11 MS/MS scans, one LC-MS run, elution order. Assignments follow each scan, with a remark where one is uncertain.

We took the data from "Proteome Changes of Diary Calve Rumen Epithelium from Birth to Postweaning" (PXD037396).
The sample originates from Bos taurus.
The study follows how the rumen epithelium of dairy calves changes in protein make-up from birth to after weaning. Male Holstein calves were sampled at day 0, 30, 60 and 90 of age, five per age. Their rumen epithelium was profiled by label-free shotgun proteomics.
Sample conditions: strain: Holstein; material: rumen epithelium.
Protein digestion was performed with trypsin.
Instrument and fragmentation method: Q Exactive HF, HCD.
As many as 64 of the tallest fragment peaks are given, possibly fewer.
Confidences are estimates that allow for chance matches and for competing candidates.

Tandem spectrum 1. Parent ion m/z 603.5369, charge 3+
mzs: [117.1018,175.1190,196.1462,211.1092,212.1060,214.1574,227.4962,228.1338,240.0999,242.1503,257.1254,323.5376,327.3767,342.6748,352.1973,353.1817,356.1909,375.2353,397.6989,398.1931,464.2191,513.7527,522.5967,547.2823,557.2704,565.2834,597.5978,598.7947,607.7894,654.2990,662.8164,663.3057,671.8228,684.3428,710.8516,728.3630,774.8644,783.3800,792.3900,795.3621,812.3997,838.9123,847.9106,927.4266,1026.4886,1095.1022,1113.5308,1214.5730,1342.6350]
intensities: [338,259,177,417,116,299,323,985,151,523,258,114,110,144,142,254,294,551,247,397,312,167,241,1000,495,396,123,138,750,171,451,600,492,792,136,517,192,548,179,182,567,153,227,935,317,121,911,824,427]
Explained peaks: no ion series assigned
Proposed sequence: no reliable match
Measured neutral mass: 1807.589 Da
Several fragments fit a peptide of similar m/z: VQQLQTSVDQHGDSLR, charge 3, m/z 604.30; its peaks: y1 175.1190, b2 228.1338, b3 356.1909, y3 375.2353, y5 547.2823, y6 684.3428, y7 812.3997, y8 927.4266, y10 1113.5308, y11 1214.5730, y12 1342.6350

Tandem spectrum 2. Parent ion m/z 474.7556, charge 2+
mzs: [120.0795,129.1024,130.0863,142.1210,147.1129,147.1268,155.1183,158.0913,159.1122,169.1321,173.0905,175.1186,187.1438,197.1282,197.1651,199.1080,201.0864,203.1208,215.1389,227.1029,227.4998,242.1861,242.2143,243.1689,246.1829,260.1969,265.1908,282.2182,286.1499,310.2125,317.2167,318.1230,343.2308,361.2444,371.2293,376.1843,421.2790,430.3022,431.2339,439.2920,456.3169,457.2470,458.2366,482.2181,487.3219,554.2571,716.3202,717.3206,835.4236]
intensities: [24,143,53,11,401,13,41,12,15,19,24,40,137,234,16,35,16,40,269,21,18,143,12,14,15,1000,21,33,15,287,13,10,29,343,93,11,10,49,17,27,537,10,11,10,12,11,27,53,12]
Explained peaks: no ion series assigned
Proposed sequence: not identified
Measured neutral mass: 947.497 Da

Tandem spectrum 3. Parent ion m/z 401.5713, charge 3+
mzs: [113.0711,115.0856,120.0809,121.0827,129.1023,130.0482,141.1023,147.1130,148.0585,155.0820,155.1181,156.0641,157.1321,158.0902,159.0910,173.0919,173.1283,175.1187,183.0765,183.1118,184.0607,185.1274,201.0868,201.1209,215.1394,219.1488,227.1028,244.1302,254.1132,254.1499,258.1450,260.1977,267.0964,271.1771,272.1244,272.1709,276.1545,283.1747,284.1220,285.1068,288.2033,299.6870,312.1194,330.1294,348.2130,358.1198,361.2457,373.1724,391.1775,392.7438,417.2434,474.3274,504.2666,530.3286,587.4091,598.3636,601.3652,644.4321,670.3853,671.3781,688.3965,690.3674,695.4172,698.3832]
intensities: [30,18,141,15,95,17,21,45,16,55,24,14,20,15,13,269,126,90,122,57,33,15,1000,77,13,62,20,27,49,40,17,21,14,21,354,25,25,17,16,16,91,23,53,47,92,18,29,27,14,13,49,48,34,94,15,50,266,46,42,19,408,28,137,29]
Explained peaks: no ion series assigned
Proposed sequence: unidentified
Measured neutral mass: 1201.692 Da

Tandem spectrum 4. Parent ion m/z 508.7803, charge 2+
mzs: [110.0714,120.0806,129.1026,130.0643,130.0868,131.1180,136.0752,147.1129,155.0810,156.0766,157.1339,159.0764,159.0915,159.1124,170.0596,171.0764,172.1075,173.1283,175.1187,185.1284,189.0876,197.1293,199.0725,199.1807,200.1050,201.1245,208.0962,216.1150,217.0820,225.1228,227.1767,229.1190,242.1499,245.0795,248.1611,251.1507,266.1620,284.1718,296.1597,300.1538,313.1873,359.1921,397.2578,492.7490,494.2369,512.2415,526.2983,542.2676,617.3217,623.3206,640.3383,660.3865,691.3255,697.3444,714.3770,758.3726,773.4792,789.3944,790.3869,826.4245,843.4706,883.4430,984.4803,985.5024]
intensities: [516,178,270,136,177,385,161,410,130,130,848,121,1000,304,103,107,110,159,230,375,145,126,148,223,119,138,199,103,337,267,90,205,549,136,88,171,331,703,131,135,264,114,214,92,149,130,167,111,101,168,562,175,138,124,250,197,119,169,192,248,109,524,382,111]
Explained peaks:
| m/z | ion |
|---|---|
| 147.1129 | y1 +K |
| 660.3865 | y6 |
| 229.1190 | b2 +LD |
| 129.1026 | y1-H2O |
| 130.0868 | y1-NH3 |
| 201.1245 | a2 |
Proposed sequence: LDQTVAELK, unlikely
Measured neutral mass: 1015.546 Da
Probable co-eluting peptide: LQALDTGWNELHK, charge 3, m/z 508.93; its peaks: b2 242.1499, y2 284.1718, b3 313.1873, y3 397.2578, y4 526.2983, y5 640.3383, y6 826.4245, y7 883.4430

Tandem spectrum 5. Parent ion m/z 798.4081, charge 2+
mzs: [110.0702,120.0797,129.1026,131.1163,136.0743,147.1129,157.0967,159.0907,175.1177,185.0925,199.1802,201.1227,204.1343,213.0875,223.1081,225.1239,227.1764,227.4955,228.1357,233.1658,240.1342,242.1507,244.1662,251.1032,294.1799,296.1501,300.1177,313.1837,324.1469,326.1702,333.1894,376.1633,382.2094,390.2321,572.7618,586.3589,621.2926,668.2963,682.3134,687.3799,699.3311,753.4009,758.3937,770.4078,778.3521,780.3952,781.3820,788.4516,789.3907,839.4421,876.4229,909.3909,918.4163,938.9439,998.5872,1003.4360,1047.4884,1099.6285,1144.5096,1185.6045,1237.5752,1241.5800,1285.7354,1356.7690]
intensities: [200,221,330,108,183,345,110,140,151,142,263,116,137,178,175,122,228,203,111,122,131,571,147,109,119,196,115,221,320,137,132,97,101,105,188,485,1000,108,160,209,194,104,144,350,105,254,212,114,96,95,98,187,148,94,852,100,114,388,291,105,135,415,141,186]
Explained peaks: no ion series assigned
Proposed sequence: none found
Measured neutral mass: 1594.802 Da

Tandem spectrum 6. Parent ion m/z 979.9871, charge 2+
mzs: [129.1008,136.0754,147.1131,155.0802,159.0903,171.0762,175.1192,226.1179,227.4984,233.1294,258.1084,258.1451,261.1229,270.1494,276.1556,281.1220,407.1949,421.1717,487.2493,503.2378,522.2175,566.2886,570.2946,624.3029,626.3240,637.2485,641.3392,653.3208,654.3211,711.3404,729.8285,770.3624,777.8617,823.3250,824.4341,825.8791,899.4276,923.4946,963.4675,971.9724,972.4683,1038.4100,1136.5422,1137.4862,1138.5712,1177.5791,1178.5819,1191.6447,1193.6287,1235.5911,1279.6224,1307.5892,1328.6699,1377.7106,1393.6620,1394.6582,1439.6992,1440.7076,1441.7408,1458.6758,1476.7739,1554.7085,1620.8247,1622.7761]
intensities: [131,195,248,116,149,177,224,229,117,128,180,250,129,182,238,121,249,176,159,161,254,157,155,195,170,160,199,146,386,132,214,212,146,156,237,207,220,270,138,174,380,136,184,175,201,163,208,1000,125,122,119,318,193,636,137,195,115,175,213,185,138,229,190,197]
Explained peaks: no ion series assigned
Proposed sequence: none found
Measured neutral mass: 1957.960 Da

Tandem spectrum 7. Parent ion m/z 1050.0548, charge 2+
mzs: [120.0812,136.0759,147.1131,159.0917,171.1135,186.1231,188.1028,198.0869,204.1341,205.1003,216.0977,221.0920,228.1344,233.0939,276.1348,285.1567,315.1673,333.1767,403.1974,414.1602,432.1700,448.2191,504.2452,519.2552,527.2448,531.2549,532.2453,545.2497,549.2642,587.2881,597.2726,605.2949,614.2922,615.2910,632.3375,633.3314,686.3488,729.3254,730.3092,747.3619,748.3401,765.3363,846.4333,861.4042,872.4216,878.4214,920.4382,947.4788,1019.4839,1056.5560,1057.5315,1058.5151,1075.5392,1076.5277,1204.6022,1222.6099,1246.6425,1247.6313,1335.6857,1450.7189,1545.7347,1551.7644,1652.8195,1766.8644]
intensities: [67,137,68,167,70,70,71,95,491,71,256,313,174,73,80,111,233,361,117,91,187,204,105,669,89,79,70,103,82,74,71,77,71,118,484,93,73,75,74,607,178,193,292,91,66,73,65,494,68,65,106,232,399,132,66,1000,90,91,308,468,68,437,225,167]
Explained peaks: no ion series assigned
Proposed sequence: no peptide assigned
Measured neutral mass: 2098.095 Da
Several fragments fit a peptide of similar m/z: YGINTTDIFQTVDLWEGK, charge 2, m/z 1050.52; its peaks: y1 147.1131, y2 204.1341, b2 221.0920, y3 333.1767, b4 448.2191, y4 519.2552, b5 549.2642, y5 632.3375, y6 747.3619, b7 765.3363, y7 846.4333, b8 878.4214, y8 947.4788, y9 1075.5392, y10 1222.6099, y11 1335.6857, y12 1450.7189, y13 1551.7644, y14 1652.8195, y15 1766.8644

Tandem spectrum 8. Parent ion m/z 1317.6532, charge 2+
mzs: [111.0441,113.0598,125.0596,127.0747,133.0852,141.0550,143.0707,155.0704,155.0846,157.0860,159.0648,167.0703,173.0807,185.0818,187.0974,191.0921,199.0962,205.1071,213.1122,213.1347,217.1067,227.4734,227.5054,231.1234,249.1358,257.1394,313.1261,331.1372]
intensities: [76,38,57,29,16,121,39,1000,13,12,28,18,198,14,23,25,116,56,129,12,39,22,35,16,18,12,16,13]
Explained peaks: no ion series assigned
Proposed sequence: unassigned
Measured neutral mass: 2633.292 Da

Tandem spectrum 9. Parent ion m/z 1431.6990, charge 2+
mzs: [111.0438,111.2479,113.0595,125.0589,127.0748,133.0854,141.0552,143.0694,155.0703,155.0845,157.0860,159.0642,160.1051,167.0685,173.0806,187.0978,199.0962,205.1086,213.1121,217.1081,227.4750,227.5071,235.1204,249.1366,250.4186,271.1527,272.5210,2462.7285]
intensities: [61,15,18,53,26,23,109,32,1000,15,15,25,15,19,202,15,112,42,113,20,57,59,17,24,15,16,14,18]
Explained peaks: no ion series assigned
Proposed sequence: no confident match
Measured neutral mass: 2861.383 Da

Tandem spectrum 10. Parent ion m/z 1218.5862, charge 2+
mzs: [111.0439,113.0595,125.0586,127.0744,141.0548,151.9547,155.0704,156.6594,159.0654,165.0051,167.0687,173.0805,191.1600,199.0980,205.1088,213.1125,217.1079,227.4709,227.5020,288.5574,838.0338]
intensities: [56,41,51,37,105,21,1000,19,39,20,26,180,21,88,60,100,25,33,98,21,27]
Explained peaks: no ion series assigned
Proposed sequence: none found
Measured neutral mass: 2435.158 Da

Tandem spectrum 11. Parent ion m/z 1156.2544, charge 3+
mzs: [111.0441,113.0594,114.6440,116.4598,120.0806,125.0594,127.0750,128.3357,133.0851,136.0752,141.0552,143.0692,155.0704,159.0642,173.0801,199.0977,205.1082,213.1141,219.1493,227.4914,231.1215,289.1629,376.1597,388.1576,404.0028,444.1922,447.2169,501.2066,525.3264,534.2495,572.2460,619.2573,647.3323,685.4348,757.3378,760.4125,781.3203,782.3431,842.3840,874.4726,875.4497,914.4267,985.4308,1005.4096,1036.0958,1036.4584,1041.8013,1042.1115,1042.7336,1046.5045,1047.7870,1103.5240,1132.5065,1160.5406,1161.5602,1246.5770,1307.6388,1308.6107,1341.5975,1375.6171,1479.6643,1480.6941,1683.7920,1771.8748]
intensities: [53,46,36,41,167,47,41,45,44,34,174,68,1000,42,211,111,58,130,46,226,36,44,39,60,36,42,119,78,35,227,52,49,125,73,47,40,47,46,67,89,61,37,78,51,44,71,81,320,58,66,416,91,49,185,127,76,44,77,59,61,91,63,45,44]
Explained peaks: no ion series assigned
Proposed sequence: none found
Measured neutral mass: 3465.741 Da